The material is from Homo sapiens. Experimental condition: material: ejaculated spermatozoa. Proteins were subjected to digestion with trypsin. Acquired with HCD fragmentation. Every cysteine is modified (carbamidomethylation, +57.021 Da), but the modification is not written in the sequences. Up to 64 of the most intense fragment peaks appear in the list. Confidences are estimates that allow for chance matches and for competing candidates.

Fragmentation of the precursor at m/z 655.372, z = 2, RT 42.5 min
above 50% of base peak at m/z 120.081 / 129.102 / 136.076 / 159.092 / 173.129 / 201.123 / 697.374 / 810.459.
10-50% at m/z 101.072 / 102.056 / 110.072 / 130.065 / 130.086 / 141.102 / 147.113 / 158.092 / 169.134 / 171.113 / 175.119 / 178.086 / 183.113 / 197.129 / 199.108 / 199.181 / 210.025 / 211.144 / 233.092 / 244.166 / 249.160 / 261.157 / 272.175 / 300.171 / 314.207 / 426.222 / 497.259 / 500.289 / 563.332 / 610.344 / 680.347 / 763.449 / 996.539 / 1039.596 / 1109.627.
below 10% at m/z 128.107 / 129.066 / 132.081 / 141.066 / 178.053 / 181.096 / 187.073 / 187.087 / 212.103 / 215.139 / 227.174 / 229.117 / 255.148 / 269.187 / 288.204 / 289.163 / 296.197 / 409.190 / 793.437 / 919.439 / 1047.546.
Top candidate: SLLWLSLAHNR
Reliability: 99%
Close rivals: none in contention
Modifications: none | Elemental formula: C60H96N18O15 | Explained intensity: 55% | Backbone bonds with an ion: 9 of 10 | Protein match: Leucine-rich repeat-containing protein 71 (LRRC71, Q8N4P6)
Explained peaks: {"175.119": "y1", "289.163": "y2", "426.222": "y3", "497.259": "y4", "610.344": "y5", "697.374": "y6", "810.459": "y7", "996.539": "y8", "1109.627": "y9", "201.123": "b2", "314.207": "b3", "500.289": "b4", "158.092": "y1-NH3", "409.190": "y3-NH3", "680.347": "y6-NH3", "793.437": "y7-NH3", "183.113": "b2-H2O", "296.197": "b3-H2O", "173.129": "a2", "199.181": "internal LL-CO", "227.174": "internal LL", "272.175": "internal LW-CO", "300.171": "internal LW", "110.072": "H immonium", "159.092": "W immonium"}